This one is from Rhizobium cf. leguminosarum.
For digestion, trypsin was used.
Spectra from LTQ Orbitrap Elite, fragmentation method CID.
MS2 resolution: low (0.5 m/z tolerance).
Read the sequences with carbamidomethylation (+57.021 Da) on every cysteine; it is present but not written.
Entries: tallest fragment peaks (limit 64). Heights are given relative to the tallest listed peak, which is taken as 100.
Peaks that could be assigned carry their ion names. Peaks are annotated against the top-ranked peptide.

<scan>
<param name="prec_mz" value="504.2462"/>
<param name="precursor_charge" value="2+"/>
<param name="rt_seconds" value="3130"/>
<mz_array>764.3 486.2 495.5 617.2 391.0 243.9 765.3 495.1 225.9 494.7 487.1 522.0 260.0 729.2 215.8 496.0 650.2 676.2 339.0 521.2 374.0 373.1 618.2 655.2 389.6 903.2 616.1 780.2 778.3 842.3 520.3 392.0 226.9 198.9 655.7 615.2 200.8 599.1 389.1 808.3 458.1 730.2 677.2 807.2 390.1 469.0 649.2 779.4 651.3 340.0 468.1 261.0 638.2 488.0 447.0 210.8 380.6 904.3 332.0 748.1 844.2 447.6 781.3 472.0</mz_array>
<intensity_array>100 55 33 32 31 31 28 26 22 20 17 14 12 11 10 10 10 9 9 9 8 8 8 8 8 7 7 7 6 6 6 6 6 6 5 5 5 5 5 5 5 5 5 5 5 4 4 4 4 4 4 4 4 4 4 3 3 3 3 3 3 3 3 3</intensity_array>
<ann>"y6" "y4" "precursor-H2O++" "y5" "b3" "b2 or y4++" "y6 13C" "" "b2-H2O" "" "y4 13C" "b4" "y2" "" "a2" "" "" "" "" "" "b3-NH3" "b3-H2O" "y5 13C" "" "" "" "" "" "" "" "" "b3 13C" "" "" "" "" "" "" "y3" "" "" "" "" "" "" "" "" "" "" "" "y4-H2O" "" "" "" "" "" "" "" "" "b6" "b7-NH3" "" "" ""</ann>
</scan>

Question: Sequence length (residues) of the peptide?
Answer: Peptide length = 8 residues.

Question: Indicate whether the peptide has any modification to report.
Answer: No, none to report.

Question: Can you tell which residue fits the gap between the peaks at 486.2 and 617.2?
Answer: Gap of 131.0 observed, consistent with residue mass 131.0 for methionine (M).

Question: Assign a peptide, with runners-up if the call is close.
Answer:
1. NEFMPELK (firm)

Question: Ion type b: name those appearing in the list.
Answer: b3, b4 and b6.

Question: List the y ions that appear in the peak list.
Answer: y2, y3, y4, y5 and y6.

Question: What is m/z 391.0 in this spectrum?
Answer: That's b3 at m/z 391.0, in other words the first 3 residues (NEF), charge 1+.